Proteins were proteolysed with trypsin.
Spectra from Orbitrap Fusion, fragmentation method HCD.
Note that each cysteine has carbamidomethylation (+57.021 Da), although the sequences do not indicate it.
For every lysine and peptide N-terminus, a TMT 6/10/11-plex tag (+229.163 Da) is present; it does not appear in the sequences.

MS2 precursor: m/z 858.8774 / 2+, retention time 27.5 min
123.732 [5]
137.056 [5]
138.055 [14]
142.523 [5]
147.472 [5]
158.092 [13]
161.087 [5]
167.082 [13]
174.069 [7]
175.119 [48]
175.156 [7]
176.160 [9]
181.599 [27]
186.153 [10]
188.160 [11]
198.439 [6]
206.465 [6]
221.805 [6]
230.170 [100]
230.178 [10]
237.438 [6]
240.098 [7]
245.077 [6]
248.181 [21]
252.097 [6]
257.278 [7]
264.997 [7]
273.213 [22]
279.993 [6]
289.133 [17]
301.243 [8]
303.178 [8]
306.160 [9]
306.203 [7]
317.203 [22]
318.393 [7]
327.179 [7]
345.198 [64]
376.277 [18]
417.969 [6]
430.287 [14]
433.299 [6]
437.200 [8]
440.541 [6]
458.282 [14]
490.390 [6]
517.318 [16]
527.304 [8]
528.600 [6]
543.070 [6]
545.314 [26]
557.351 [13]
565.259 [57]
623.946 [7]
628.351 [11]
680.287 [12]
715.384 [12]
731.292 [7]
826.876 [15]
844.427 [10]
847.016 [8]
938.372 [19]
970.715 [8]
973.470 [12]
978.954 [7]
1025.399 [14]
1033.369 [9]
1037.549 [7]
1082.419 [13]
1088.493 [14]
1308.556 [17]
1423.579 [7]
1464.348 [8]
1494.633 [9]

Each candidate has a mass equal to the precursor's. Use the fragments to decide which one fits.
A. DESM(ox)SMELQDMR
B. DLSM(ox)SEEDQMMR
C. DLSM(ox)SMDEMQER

Answer: B

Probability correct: 0.99
Peak identities:
mz,ion
158.092,y1-NH3
175.119,y1
230.170,whole tag
289.133,y2-NH3
306.160,y2
317.203,a1
345.198,b1
430.287,a2
437.200,y3
458.282,b2
517.318,a3
527.304,b3-H2O
545.314,b3
565.259,y4
628.351,b4-CH4SO
680.287,y5
715.384,b5-CH4SO
826.876,precursor-CH4SO 2+
844.427,b6-CH4SO
938.372,y7
973.470,b7-CH4SO
1025.399,y8
1088.493,b8-CH4SO
1308.556,y11-CH4SO